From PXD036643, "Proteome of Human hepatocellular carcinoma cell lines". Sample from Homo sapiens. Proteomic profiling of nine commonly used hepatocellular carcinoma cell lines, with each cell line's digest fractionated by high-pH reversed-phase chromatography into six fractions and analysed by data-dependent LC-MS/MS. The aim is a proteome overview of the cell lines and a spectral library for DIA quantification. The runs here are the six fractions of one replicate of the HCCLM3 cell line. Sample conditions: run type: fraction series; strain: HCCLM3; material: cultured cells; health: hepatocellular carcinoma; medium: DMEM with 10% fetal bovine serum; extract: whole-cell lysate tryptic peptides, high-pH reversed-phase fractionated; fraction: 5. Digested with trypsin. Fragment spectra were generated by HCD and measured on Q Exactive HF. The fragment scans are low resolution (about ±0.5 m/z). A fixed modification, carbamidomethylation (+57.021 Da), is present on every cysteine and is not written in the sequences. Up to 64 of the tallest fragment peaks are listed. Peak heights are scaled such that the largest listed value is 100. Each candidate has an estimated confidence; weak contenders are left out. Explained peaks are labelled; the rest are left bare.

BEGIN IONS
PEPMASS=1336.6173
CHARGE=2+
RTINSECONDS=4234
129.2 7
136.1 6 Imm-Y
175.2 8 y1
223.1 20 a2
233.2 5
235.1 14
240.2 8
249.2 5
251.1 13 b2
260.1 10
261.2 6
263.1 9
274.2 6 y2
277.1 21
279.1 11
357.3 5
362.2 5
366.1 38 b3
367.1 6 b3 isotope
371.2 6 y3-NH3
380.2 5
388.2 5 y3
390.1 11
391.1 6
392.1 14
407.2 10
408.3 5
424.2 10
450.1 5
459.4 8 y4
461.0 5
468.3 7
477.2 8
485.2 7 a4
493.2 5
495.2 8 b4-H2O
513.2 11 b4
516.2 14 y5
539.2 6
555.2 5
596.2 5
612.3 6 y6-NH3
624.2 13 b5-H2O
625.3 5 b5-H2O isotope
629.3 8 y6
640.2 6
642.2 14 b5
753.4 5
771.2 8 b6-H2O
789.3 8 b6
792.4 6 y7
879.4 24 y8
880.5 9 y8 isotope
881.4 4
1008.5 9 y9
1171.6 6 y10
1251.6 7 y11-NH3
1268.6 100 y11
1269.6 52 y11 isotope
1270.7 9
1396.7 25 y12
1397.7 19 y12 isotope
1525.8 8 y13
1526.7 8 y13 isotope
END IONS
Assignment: SYDFEFMQVEKPYESYIGANVR (confidence 99%)
Modifications: none; Bond coverage: 18 of 21; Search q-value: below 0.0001; Residues the ladder does not order: S1-Y2, M7-V9